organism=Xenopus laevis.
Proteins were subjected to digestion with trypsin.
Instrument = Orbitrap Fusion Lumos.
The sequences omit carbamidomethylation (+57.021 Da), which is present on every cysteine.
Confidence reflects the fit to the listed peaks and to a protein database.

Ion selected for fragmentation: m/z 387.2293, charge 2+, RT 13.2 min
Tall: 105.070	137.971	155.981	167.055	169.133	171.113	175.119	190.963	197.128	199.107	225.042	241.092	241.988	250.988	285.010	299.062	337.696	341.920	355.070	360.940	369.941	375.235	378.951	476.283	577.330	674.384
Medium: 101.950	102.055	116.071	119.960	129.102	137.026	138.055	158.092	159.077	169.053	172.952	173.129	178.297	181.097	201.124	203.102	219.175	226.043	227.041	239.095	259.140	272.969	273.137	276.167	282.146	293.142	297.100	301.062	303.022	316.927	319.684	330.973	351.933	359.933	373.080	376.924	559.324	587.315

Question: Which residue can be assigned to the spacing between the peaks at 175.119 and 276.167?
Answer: The difference is 101.048, which corresponds to threonine (T), residue mass 101.048.

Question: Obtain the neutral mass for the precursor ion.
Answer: Neutral mass = 2 × (m/z − 1.00728) = 772.444 Da.

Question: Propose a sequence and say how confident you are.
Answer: VPTTVTR (prob. 0.99)

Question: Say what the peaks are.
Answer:
158.092 y(1)-NH3
169.133 a(2)
175.119 y(1)
197.128 b(2)
259.140 y(2)-NH3
276.167 y(2)
337.696 y(6)++
375.235 y(3)
476.283 y(4)
559.324 y(5)-H2O
577.330 y(5)
674.384 y(6)

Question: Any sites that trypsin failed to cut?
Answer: There are none.

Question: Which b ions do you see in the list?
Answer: b2.

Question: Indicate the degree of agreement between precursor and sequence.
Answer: The m/z calculates to 387.2294, so the error is -0.3 ppm.